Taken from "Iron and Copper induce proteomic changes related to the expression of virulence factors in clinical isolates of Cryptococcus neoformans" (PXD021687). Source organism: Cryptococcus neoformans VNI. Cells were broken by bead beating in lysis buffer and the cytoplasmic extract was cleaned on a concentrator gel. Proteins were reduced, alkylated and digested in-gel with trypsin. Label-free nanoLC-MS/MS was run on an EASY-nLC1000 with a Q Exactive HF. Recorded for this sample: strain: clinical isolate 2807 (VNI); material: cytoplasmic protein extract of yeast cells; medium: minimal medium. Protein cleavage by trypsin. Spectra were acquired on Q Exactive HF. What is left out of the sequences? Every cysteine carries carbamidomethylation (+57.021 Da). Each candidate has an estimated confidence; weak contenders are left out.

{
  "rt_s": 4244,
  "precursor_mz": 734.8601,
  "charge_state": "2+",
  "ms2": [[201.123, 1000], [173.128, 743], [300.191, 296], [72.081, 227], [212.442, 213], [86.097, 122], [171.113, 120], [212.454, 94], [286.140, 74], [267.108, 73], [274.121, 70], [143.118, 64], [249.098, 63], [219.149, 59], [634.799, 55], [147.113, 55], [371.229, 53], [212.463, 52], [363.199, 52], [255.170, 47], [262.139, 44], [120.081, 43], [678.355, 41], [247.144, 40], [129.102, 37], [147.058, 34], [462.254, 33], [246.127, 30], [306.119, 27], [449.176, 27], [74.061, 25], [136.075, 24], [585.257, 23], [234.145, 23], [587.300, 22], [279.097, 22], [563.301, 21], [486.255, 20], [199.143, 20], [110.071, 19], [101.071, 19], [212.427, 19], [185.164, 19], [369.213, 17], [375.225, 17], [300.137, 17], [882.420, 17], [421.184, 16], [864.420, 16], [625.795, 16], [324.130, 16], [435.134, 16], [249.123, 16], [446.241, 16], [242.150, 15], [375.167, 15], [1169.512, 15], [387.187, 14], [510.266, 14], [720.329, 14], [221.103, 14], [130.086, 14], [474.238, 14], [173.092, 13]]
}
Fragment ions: 147.113 = y1+ +K, 262.139 = y2+ +D, 375.225 = y3+ +I, 462.254 = y4+ +S, 563.301 = y5+ +T, 882.420 = y8+ +GDF, 634.799 = y12++, 201.123 = b2+ +TV, 300.191 = b3+ +V, 371.229 = b4+ +A, 486.255 = b5+ +D, 587.300 = b6+ +T, 129.102 = y1-H2O+, 130.086 = y1-NH3+, 625.795 = y12-H2O++, 74.061 = a1+, 173.128 = a2+, 143.118 = internal-VA-CO, 171.113 = internal-VA, 199.143 = internal-VV, 249.123 = internal-FT, 286.140 = internal-VAD, 387.187 = internal-VADT, 72.081 = imm(V), 86.097 = imm(L/I), 120.081 = imm(F)
Top hit: TVVADTGDFTSIDK
Estimated probability: 99%
Error: -2.5 ppm
Intensity explained: 71%
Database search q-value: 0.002
Protein match: Transaldolase (CNAG_01984, J9VV89)
Position in protein: 14-27
Termini: one end was not made by the enzyme
Order not shown by the fragments: T1-V2, G7-F9